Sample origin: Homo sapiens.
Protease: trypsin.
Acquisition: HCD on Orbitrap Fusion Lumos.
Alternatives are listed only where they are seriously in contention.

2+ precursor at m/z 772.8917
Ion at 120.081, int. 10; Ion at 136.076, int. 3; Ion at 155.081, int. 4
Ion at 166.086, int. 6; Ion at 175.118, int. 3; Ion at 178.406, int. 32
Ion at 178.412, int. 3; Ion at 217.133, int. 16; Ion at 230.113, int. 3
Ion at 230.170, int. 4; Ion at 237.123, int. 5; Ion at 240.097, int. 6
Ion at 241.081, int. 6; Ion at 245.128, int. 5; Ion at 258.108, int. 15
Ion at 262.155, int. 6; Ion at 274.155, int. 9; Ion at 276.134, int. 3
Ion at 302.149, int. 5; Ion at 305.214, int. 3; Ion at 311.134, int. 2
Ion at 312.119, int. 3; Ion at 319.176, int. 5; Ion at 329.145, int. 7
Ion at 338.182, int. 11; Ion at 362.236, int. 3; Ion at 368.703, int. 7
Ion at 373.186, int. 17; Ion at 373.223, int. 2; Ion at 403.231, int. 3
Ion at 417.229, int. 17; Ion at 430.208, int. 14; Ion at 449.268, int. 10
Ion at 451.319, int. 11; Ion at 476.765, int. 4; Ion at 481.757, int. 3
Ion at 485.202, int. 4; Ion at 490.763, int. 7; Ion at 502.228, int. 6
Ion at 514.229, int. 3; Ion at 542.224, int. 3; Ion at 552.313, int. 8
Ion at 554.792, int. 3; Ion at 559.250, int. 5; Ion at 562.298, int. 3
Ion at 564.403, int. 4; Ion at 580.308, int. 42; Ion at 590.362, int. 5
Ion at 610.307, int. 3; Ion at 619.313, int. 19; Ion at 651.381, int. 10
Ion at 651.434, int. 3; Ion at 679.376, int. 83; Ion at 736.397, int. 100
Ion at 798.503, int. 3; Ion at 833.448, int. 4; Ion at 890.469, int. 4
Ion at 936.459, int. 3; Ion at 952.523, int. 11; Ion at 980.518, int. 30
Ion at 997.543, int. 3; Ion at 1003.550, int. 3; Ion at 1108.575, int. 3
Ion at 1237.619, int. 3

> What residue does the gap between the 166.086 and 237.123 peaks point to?
The separation is 71.037, consistent with alanine (A) at residue mass 71.037.

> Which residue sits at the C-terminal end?
Phenylalanine, symbol F.

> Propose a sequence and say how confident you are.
{"[TMTpro]-GSMVGPFQEAAF": "99%"}

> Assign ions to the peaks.
ion	m/z
b5	736.397
b4	679.376
b3	580.308
b7	980.518
int(PFQ)	373.186
int(PF-28)	217.133
int(QE)	258.108
int(GPFQ)	430.208
a7	952.523
b2	449.268
immonium F	120.081
a4	651.381
a3	552.313
int(QEA)	329.145
y1	166.086
int(PFQE)	502.228
int(QE-18)	240.097
int(GPF)	302.149
y2	237.123
int(PF)	245.128
b6	833.448
int(GP)	155.081
int(FQ)	276.134
b3-18	562.298
b8	1108.575
cleaved tag	305.214
b1	362.236
int(QE-28)	230.113
b9	1237.619
int(QEA-18)	311.134

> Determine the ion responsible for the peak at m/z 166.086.
The peak at m/z 166.086 is y1: the last residue (F), charge 1+.